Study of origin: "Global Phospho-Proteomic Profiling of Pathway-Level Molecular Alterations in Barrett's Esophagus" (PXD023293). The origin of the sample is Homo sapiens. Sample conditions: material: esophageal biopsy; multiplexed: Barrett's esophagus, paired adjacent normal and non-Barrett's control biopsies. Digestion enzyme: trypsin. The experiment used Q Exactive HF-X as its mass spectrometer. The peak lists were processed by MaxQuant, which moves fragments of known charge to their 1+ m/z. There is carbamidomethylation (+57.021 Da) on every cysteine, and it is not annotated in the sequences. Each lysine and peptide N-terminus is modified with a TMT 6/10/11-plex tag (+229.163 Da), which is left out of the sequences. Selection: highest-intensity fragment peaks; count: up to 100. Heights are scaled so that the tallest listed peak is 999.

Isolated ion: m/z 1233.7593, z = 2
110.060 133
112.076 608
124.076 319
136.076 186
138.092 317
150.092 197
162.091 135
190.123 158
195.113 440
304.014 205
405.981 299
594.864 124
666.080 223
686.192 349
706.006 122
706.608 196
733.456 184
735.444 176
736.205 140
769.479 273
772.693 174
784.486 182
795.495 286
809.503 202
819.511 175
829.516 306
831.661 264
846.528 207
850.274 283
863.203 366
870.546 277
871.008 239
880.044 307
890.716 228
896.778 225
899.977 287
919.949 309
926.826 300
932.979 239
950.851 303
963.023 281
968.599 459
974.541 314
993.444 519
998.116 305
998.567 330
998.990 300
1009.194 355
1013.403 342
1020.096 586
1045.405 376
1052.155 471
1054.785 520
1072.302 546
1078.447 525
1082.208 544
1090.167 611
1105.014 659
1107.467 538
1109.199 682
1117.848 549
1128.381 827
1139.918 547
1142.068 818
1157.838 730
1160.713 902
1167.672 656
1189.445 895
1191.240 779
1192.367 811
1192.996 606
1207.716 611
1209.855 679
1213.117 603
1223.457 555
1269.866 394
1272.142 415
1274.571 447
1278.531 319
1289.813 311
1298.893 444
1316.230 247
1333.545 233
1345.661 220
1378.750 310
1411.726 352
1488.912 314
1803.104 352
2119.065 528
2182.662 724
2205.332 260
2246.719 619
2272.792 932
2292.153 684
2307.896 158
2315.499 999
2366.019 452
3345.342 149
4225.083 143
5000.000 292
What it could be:
1) QAIINAAASQPPKKVSR, 0.60
2) other, 0.40
Precursor neutral mass: 2465.504 Da
Peak annotations: y7 = 1269.866; b5 = 769.479; b15 = 2205.332